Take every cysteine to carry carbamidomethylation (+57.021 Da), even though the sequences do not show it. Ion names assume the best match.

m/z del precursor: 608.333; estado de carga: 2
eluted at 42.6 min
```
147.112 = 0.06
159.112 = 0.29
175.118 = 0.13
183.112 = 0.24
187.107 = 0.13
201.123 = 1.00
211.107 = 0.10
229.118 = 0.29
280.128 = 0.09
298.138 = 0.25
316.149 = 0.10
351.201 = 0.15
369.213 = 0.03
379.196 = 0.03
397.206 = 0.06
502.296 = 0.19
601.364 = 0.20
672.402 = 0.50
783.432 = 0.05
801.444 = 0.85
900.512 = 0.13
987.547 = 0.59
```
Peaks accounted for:
* 147.112 = y1
* 159.112 = VS-CO internal
* 187.107 = VS internal
* 201.123 = a2
* 211.107 = b2-H2O
* 229.118 = b2
* 298.138 = b3-H2O
* 316.149 = b3
* 397.206 = b4-H2O
* 502.296 = y5
* 601.364 = y6
* 672.402 = y7
* 783.432 = y8-H2O
* 801.444 = y8
* 900.512 = y9
* 987.547 = y10
Match: EVSVEAVNAAVK (almost certain)
Mods: none; Calculated monoisotopic mass: 1214.6507 Da; Share of listed intensity explained: 88%; Bond coverage: 7 of 11; Order taken from the database: E1-V2, N8-V11

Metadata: Ancient human dental calculus from Bronze and Iron Age burials was analysed by shotgun proteomics to detect dietary (dairy) proteins and their animal sources over time. Samples span the Early Bronze Age to the Late Iron Age, and some individuals were extracted twice with different protocols. Sample conditions: organism: Homo sapiens; material: dental calculus (ancient). The sample was digested using trypsin. Note that the instrument was Q Exactive HF.